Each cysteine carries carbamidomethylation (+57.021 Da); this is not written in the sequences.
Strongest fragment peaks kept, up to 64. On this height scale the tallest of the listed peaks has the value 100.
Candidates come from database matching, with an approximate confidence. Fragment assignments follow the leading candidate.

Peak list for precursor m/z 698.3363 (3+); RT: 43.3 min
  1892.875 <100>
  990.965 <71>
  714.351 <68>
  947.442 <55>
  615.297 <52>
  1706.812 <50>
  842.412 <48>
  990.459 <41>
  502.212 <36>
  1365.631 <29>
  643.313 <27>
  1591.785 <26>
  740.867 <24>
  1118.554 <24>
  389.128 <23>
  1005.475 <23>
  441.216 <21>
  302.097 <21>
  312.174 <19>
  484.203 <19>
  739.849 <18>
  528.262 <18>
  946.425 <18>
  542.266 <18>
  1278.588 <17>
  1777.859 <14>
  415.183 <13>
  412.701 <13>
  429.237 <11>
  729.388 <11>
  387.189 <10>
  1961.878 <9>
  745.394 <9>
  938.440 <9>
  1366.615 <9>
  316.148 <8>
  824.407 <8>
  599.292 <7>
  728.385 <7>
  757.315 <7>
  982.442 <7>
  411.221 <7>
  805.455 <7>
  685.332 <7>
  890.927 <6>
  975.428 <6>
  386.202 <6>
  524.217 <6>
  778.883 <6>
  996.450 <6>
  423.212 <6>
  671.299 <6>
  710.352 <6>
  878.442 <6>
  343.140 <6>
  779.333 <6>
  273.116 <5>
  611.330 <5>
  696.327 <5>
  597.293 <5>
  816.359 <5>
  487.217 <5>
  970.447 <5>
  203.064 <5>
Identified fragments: 312.174 = y2, 441.216 = y3, 542.266 = y4, 643.313 = y5, 714.351 = y6, 842.412 = y7, 1005.475 = y8, 1118.554 = y9, 1278.588 = y10, 1365.631 = y11, 739.849 = y12^2+, 1591.785 = y13, 1706.812 = y14, 1777.859 = y15, 1892.875 = y16, 990.459 = y17^2+, 316.148 = b3, 387.189 = b4, 502.212 = b5, 615.297 = b6, 728.385 = b7, 975.428 = b9, 423.212 = y3-18, 824.407 = y7-18, 412.701 = y7-18^2+, 938.440 = y16-17^2+, 1961.878 = y17-18, 484.203 = b5-18, 597.293 = b6-18, 947.442 = a9, 203.064 = int(SD), 302.097 = int(DAD), 389.128 = int(SDAD), 415.183 = int(DADL), 429.237 = int(DLIS), 524.217 = int(SCLY), 990.965 = y17^2+ isotope
Assignment: LSDADLISCLYQATTEHR
Conf.: very strong, 99%
Calculated mass: 2091.9895 Da; Explained intensity: 81%; Backbone bonds with an ion: 16 of 17; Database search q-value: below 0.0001; Organism: Caulobacter vibrioides; Residues whose order the peaks leave open: H17-R18

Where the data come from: The sample was sourced from Caulobacter vibrioides NA1000. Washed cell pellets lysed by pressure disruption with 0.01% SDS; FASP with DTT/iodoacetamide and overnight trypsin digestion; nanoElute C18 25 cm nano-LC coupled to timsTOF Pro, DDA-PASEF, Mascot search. Sample conditions: strain: NA1000; material: whole cells. Protease: trypsin. Instrument | timsTOF Pro.